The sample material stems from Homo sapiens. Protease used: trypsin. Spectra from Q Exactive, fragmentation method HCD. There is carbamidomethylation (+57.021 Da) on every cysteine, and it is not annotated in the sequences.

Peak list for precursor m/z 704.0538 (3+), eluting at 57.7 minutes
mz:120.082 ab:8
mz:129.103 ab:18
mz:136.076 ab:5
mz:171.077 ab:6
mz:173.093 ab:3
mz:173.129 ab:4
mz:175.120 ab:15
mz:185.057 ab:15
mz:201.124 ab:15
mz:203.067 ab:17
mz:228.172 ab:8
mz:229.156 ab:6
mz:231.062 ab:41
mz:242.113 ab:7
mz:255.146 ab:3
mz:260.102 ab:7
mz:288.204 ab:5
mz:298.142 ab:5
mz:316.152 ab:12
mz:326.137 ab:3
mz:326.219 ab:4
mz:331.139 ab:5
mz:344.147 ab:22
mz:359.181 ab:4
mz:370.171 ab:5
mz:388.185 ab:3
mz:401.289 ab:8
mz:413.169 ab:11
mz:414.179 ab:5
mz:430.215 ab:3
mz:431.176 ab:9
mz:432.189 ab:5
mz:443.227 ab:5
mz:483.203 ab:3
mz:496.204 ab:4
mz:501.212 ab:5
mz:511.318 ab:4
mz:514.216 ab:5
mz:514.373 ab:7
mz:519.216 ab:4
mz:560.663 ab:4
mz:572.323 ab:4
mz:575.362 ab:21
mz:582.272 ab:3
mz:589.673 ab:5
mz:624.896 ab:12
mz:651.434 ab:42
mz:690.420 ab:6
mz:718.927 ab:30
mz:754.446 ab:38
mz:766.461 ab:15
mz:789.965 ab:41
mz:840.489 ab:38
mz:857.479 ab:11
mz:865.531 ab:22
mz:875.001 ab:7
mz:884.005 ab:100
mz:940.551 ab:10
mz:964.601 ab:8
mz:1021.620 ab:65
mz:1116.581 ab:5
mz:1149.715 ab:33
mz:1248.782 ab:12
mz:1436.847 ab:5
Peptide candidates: {"DDISTAAGMVKGVVDHLLLR": 0.99}
Modified residues: none
Theoretical neutral mass: 2109.1252 Da
Precursor mass error: +6.8 ppm
Share of listed intensity explained: 81%
Cleavages seen: 18 of 19
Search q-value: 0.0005
Protein match: Cyclic GMP-AMP synthase (CGAS, Q8N884)
Residues: 177-196
Protein's organism: Homo sapiens
Stretches of unproven order: none
Annotated peaks: 175.12 -> y1 | 288.20 -> y2 | 401.29 -> y3 | 514.37 -> y4 | 651.43 -> y5 | 326.22 -> y5^2 | 766.46 -> y6 | 865.53 -> y7 | 964.60 -> y8 | 1021.62 -> y9 | 511.32 -> y9^2 | 1149.72 -> y10 | 575.36 -> y10^2 | 1248.78 -> y11 | 624.90 -> y11^2 | 690.42 -> y12^2 | 1436.85 -> y13 | 718.93 -> y13^2 | 754.45 -> y14^2 | 789.97 -> y15^2 | 840.49 -> y16^2 | 884.01 -> y17^2 | 589.67 -> y17^3 | 940.55 -> y18^2 | 231.06 -> b2 | 344.15 -> b3 | 431.18 -> b4 | 875.00 -> y17-H2O^2 | 326.14 -> b3-H2O | 413.17 -> b4-H2O | 514.22 -> b5-H2O | 203.07 -> a2 | 316.15 -> a3 | 173.09 -> internal-TA | 173.13 -> internal-IS-CO | 201.12 -> internal-IS | 228.17 -> internal-VK